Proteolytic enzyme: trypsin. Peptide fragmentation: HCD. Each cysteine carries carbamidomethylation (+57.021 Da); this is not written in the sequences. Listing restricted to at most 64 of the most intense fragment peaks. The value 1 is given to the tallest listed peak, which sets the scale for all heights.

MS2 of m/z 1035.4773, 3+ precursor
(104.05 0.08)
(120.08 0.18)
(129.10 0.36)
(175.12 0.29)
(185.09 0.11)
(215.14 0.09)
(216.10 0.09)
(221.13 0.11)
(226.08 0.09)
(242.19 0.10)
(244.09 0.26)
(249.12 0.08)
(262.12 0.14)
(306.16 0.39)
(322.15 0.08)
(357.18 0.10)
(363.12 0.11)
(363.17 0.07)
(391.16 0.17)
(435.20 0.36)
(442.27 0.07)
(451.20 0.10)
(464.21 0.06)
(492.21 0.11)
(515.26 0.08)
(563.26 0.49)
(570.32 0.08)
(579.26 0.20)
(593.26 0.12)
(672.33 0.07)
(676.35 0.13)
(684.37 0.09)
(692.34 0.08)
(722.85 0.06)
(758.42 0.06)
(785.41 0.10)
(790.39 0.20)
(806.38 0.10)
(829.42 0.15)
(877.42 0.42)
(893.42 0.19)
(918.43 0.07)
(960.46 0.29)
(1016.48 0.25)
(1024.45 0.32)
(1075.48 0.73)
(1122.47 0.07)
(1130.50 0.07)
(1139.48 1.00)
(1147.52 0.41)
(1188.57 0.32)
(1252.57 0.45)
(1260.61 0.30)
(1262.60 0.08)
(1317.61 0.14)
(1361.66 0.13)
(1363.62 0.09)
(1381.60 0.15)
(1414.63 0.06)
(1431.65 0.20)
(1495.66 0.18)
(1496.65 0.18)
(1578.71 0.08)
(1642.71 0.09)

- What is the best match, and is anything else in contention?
  LKEAQNTCAMLTTFNEIDM[+15.9949]SNIQEMR
Conf.: probable, 85%
Competing matches: LKEAQNTCAMLTTFNEIDMSNIQEM[+15.9949]R - unlikely, 10%
The doubt is over which residue is modified.

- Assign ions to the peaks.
  104.05 (immonium M), 120.08 (immonium F), 175.12 (y1), 215.14 (int. LT), 216.10 (int. NT), 221.13 (int. TF-CO), 226.08 (int. NE-H2O), 242.19 (b2), 244.09 (int. NE), 249.12 (int. TF), 262.12 (int. FN), 306.16 (y2), 357.18 (int. NEI), 363.12 (int. CAM), 363.17 (int. TFN), 391.16 (int. FNE), 435.20 (y3), 442.27 (b4), 464.21 (int. TTFN), 492.21 (int. TFNE), 563.26 (y4), 570.32 (b5), 672.33 (b12-H2O++), 676.35 (y5), 684.37 (b6), 722.85 (b13-H2O++), 785.41 (b7), 790.39 (y6), 877.42 (y7), 918.43 (b16-NH3++), 960.46 (y8-CH4SO), 1016.48 (b9), 1024.45 (y8), 1075.48 (y9-CH4SO), 1130.50 (b10-NH3), 1139.48 (y9), 1147.52 (b10), 1188.57 (y10-CH4SO), 1252.57 (y10), 1260.61 (b11), 1317.61 (y11-CH4SO), 1361.66 (b12), 1381.60 (y11), 1431.65 (y12-CH4SO), 1495.66 (y12), 1496.65 (y12 M+1), 1578.71 (y13-CH4SO), 1642.71 (y13)

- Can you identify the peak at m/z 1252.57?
  m/z 1252.57 is identified as y10, representing the last 10 residues (IDMSNIQEMR), charge 1+.

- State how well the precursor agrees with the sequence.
  The error is +0.6 ppm relative to the theoretical m/z of 1035.4767.

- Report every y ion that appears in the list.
  y1, y2, y3, y4, y5, y6, y7, y8, y9, y10, y11, y12 and y13.